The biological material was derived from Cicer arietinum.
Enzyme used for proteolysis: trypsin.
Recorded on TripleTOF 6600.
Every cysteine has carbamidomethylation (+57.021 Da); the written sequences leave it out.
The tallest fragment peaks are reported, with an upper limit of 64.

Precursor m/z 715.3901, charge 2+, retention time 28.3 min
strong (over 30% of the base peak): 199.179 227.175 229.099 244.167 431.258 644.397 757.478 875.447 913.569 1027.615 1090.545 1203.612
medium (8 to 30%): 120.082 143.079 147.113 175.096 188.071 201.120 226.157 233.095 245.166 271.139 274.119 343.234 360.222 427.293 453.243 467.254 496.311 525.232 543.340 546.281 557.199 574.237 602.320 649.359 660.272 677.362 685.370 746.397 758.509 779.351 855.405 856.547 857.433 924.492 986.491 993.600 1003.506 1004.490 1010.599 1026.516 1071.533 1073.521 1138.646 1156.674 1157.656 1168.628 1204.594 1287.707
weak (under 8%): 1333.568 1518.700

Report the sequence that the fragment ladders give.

The precursor's neutral mass is 1428.766 Da, given m/z 715.3901 and charge 2+.

y fragments, read from the C-terminus, starting with one water and one proton (19.018):
y1 147.113: +128.095 = K
y2 244.167: +97.054 = P
y3 343.234: +99.067 = V
y5 543.340: +200.106 = a mass that would fit L/I + S, or T + V
y6 644.397: +101.057 = T
y7 757.478: +113.081 = L/I
y8 856.547: +99.069 = V
y9 913.569: +57.022 = G
y10 1027.615: +114.046 = N
y11 1156.674: +129.059 = E
y12 1287.707: +131.033 = M
Spacing between the final y ion and MH+: 142.07 = perhaps A + A

b ions in order from the N-terminus, measured from a proton (1.007):
b2 143.079: +142.072 = perhaps A + A
b3 274.119: +131.040 = M
b? 574.237: +300.118 = a mass that would fit H + Y, or N + W
b? 986.491: +412.254 = a gap that this step does not resolve

b 986.491 plus y 543.340 differs from the neutral mass plus two protons by 99.05 = V
b 986.491 plus y 343.234 differs from the neutral mass plus two protons by 101.06 = T

Sequence with mass gaps: (142.072 Da)MENGVLTVTVPK. Each L may be isoleucine.

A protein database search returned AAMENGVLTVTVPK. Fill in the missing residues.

AA accounts for the 142.072 gap (calc. 142.074).
Its calculated mass is 1428.765 Da, and the precursor gives 1428.766.

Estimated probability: 0.99
Fragment assignments: 143.079 = b2 | 147.113 = y1 | 244.167 = y2 | 271.139 = internal NGV | 274.119 = b3 | 343.234 = y3 | 543.340 = y5 | 557.199 = b6-NH3 | 574.237 = b6 | 644.397 = y6 | 757.478 = y7 | 856.547 = y8 | 913.569 = y9 | 986.491 = b10 | 1010.599 = y10-NH3 | 1027.615 = y10 | 1138.646 = y11-H2O | 1156.674 = y11 | 1287.707 = y12